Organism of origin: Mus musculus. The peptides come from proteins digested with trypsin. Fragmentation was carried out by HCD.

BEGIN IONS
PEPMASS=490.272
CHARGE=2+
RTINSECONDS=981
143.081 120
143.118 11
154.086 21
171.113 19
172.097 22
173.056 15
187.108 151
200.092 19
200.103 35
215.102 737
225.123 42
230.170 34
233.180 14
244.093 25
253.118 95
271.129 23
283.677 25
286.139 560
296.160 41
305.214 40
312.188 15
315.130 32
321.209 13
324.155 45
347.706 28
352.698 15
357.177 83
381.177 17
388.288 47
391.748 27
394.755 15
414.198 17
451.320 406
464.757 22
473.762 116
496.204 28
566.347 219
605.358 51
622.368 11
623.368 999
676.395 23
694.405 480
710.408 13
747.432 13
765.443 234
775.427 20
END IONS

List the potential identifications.
SPTAGDK[+304.2071], good

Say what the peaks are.
y3 at 623.368, b3 at 286.139, y4 at 694.405, y1 at 451.320, y2 at 566.347, b4 at 357.177, y3-H2O at 605.358, tag ion at 305.214, y4++ at 347.706, internal-AGD at 244.093, y4-H2O at 676.395, b5 at 414.198, internal-GD at 173.056

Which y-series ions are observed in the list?
y1, y2, y3 and y4.

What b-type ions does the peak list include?
b3, b4 and b5.